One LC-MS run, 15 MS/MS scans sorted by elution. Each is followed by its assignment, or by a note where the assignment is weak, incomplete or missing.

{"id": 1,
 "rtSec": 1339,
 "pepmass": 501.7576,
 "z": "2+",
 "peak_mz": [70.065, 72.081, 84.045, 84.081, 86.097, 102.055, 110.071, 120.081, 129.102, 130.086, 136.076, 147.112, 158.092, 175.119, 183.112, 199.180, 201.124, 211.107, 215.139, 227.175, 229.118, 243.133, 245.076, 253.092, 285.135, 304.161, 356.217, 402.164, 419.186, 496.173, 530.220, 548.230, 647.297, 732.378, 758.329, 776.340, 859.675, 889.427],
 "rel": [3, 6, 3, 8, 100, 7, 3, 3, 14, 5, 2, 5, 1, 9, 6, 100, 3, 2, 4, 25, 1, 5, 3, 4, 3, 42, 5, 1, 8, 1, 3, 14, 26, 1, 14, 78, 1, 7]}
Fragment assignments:
y1	175.119
y5	647.297
y6	776.340
y7	889.427
b2	227.175
b3	356.217
y1-NH3	158.092
y6-H2O	758.329
a2	199.180
internal-LE-CO	215.139
internal-LE	243.133
immonium P	70.065
immonium E-H2O	84.045
immonium L/I	86.097
immonium E	102.055
Candidate: LLEMPPM[+15.9949]R (0.25) or LLEM[+15.9949]PPMR (0.15)
The peaks do not settle the modification site.

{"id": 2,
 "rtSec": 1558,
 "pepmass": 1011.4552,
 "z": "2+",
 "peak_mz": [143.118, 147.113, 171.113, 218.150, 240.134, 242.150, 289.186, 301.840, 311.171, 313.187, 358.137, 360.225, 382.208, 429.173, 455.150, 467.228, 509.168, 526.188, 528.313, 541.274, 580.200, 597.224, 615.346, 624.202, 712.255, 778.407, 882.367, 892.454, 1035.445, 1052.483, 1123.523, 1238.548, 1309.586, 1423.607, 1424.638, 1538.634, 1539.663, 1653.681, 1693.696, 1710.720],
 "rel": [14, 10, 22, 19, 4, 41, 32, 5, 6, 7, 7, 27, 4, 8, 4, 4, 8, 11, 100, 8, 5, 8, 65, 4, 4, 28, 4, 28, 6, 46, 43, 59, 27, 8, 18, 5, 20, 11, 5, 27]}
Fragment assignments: none
Candidate: none found

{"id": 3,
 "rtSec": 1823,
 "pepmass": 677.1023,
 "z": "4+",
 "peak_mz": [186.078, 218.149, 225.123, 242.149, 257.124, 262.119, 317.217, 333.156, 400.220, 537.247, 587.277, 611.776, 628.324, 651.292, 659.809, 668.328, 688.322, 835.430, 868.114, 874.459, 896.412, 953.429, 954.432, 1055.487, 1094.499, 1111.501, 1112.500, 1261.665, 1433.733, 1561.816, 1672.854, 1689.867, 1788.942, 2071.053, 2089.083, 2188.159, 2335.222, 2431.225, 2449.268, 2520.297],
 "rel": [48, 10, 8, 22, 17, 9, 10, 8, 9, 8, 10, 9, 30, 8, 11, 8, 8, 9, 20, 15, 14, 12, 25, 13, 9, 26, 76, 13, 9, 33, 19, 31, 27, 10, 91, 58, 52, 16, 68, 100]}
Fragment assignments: none
Candidate: none found

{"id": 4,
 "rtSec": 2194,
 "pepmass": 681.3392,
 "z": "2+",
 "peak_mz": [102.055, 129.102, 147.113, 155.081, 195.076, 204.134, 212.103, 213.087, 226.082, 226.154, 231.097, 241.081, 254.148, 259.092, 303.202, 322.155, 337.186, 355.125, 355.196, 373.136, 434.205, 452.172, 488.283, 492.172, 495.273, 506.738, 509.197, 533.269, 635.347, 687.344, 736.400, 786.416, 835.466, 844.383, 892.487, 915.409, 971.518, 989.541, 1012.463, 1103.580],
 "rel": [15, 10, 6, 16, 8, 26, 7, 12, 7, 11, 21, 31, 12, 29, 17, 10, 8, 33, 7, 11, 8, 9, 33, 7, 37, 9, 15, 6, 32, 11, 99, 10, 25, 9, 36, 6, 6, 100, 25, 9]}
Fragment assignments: none
Candidate: unassigned

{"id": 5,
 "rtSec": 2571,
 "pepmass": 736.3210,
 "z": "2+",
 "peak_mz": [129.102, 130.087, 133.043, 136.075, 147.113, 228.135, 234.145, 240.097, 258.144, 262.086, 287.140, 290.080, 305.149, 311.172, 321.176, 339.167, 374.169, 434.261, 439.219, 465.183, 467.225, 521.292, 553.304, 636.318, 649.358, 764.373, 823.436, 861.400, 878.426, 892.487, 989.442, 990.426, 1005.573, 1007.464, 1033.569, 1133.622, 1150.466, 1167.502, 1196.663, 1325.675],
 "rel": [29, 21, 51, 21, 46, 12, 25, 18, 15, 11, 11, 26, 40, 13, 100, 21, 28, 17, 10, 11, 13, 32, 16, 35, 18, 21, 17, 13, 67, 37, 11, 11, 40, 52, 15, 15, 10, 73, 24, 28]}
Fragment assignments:
y1	147.113
y2	234.145
y3	321.176
y1-H2O	129.102
y1-NH3	130.087
immonium Y	136.075
Candidate: KYADDYEEHSSK (0.25)

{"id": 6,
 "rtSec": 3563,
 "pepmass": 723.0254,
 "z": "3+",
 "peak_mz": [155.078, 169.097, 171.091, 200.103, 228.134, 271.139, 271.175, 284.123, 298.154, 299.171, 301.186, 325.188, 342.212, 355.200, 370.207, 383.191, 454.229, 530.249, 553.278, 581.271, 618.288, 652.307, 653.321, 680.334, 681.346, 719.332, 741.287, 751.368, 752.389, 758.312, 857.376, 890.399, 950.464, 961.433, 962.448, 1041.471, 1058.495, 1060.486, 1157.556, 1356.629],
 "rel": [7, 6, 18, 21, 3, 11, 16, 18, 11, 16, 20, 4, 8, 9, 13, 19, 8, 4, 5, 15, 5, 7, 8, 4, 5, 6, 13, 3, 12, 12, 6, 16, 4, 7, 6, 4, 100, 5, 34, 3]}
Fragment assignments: none
Candidate: not identified

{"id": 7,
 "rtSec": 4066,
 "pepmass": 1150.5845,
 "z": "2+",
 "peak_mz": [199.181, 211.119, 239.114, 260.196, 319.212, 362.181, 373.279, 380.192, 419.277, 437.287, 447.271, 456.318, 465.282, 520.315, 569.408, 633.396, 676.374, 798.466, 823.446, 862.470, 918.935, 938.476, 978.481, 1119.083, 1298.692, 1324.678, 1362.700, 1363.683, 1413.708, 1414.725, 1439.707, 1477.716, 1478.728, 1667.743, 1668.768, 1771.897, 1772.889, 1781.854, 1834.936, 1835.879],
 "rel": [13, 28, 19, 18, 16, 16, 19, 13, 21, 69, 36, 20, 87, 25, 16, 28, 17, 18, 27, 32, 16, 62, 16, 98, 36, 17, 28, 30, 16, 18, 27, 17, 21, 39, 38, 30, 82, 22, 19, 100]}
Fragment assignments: none
Candidate: unknown

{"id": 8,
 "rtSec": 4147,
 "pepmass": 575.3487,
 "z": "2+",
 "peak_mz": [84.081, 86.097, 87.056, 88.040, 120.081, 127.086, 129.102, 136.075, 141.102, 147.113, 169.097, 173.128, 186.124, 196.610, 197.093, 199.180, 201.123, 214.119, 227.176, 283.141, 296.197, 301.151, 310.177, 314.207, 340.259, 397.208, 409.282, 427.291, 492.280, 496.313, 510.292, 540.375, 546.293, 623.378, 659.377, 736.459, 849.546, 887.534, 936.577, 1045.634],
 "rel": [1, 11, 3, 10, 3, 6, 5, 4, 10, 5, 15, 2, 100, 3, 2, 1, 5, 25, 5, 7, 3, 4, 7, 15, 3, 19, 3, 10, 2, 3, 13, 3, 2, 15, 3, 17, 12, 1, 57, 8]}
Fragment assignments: none
Candidate: no reliable match

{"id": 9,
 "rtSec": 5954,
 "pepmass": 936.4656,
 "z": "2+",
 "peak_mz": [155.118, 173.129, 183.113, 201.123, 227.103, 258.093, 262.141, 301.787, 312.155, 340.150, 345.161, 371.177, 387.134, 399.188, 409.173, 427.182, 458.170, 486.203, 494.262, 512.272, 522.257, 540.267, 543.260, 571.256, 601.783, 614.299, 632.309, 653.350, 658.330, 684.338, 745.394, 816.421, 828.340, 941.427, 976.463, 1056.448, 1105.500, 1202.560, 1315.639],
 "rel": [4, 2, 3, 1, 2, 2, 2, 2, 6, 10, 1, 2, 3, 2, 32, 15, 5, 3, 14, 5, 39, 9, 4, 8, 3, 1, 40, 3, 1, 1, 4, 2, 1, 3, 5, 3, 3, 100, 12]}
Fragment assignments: none
Candidate: unassigned

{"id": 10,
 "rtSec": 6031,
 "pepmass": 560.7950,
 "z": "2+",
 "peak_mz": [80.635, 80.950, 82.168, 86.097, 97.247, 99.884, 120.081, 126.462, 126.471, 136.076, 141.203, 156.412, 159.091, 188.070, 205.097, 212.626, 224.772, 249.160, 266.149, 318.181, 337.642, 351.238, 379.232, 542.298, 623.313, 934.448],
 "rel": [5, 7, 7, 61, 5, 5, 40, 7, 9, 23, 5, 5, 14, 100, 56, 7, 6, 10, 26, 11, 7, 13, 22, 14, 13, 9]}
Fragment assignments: none
Candidate: not identified

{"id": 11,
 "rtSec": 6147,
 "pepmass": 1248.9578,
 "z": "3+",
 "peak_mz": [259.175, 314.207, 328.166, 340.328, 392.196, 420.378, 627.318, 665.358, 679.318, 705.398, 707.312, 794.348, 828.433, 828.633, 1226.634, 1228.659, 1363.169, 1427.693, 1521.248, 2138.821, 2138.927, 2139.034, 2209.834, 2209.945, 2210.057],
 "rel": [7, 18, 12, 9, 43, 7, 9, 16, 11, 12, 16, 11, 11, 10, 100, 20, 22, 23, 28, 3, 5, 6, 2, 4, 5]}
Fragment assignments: none
Candidate: unassigned

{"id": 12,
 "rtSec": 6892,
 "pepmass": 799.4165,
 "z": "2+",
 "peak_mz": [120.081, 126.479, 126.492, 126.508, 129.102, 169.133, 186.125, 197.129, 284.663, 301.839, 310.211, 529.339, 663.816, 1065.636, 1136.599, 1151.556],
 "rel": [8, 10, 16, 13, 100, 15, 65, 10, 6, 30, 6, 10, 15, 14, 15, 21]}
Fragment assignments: none
Candidate: no reliable match

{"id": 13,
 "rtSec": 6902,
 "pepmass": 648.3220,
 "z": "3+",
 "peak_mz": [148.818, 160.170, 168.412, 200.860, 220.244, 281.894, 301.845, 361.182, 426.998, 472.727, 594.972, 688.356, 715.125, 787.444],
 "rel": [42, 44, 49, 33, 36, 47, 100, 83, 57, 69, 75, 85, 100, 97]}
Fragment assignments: none
Candidate: none found

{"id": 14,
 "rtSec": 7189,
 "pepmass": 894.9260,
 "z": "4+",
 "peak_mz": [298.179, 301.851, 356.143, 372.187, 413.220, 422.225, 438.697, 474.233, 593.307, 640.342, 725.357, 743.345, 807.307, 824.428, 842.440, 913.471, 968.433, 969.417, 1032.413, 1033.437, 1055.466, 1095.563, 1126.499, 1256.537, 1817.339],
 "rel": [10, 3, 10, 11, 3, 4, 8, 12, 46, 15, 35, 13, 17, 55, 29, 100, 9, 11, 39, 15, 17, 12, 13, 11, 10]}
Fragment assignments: none
Candidate: unknown

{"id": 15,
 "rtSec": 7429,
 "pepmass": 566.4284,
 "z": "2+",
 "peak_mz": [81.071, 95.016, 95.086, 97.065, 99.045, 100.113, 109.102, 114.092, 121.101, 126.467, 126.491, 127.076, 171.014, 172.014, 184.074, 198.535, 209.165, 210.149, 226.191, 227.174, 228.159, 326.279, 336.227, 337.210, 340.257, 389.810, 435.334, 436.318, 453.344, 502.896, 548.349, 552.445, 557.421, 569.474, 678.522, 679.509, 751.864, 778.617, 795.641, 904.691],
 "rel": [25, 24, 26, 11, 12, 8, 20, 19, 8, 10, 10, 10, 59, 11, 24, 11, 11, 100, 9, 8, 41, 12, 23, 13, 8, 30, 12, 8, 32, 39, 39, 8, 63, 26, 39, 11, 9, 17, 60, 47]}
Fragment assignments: none
Candidate: none found

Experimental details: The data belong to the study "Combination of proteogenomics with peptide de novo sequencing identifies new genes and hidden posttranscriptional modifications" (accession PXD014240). Material from Sordaria macrospora was analysed. Sample conditions: strain: R19027 (wild type); genotype: wild type; genome: PRJNA391581; material: mycelium; time: 7 days; medium: BMM liquid medium; method: trypsin digestion, pH 8. enzyme=trypsin.